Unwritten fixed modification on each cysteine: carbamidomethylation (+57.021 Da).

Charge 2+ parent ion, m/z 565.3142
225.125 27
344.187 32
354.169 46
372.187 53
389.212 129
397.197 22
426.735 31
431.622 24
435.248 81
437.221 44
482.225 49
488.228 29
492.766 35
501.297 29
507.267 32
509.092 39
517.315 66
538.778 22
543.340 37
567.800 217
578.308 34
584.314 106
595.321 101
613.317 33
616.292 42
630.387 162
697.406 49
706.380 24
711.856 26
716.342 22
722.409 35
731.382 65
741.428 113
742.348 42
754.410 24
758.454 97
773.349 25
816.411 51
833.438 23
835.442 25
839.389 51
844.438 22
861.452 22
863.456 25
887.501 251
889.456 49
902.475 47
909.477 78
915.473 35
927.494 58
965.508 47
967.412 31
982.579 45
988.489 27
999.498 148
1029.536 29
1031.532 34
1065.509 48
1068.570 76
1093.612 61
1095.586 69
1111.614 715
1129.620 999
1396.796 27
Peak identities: b2-H2O at 225.13 | y3-NH3 at 372.19 | y3 at 389.21 | b7-NH3^2 at 426.74 | b7^2 at 435.25 | y4 at 517.32 | b5-H2O at 595.32 | b5 at 613.32 | b6 at 741.43 | y7 at 887.50 | b8-H2O at 965.51 | y8-H2O at 982.58
Peptide call: EIIQEKQNK
Assignment confidence: good, 95%
Mods: none; Explained intensity: 19%; Backbone bonds with an ion: 4 of 8; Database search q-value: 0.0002; Protein: Vitamin K-dependent protein S (PROS1, P07225); Species: Homo sapiens; Observed mass: 1128.614 Da; Residues whose order the peaks leave open: E1-I2, I3-E5, N8-K9

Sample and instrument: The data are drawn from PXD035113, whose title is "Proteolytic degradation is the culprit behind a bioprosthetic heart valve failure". Sampled organism(s): Homo sapiens. Protease: trypsin. MS used: maXis.